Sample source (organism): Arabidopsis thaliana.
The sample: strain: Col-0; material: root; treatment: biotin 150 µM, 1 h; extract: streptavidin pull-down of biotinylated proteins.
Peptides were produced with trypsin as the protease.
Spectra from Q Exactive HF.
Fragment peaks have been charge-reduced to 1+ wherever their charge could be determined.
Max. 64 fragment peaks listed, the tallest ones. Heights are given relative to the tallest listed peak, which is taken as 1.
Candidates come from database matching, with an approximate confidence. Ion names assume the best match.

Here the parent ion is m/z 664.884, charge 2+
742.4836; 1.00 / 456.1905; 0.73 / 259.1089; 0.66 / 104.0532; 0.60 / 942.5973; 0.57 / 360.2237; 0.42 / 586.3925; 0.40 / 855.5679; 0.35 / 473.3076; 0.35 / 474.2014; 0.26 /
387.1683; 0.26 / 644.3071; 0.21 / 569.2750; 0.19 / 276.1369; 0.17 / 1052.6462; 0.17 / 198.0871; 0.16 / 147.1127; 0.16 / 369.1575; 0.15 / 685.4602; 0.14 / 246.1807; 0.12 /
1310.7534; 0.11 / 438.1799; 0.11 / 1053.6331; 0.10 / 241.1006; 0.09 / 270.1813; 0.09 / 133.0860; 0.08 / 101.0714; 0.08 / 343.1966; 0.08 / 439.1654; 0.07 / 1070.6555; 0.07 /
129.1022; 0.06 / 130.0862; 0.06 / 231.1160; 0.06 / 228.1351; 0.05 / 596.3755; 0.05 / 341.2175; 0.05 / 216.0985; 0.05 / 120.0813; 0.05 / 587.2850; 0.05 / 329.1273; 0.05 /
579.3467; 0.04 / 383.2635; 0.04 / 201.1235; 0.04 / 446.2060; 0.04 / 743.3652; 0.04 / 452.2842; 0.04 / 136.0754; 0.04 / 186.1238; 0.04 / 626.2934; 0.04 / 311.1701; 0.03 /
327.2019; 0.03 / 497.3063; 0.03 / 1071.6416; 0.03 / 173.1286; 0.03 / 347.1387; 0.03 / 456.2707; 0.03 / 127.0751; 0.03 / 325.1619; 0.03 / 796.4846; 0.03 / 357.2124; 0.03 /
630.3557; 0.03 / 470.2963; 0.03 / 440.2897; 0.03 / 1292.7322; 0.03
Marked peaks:
| m/z | ion |
|---|---|
| 147.1127 | y1 +K |
| 246.1807 | y2 +V |
| 360.2237 | y3 +N |
| 473.3076 | y4 +L |
| 586.3925 | y5 +L |
| 685.4602 | y6 +V |
| 742.4836 | y7 +G |
| 855.5679 | y8 +L |
| 942.5973 | y9 +S |
| 1070.6555 | y10 +Q |
| 259.1089 | b2 +[+27.9949]-VM |
| 387.1683 | b3 +Q |
| 474.2014 | b4 +S |
| 587.2850 | b5 +L |
| 644.3071 | b6 +G |
| 129.1022 | y1-18 |
| 130.0862 | y1-17 |
| 343.1966 | y3-17 |
| 1052.6462 | y10-18 |
| 1053.6331 | y10-17 |
| 241.1006 | b2-18 |
| 369.1575 | b3-18 |
| 456.1905 | b4-18 |
| 569.2750 | b5-18 |
| 626.2934 | b6-18 |
| 231.1160 | a2 |
| 446.2060 | a4 |
| 173.1286 | internal-SL-28 |
| 198.0871 | internal-QS-18 |
| 201.1235 | internal-SL |
| 216.0985 | internal-QS |
| 228.1351 | internal-LN |
| 270.1813 | internal-LGV |
| 327.2019 | internal-LNV |
| 329.1273 | internal-MQS-18 |
| 341.2175 | internal-LLN |
| 347.1387 | internal-MQS |
| 357.2124 | internal-SLGV |
| 383.2635 | internal-LGVL |
| 440.2897 | internal-VLLN |
| 101.0714 | Imm-Q |
| 104.0532 | Imm-M |
Possible peptides:
- [+27.9949]-VMQSLGVLLNVK | 85%
Molecular formula: C59H105N15O17S
Monoisotopic mass: 1327.7534 Da
Share of listed intensity explained: 88%
Bonds covered: 10 of 11
Residues the ladder does not order: V1-M2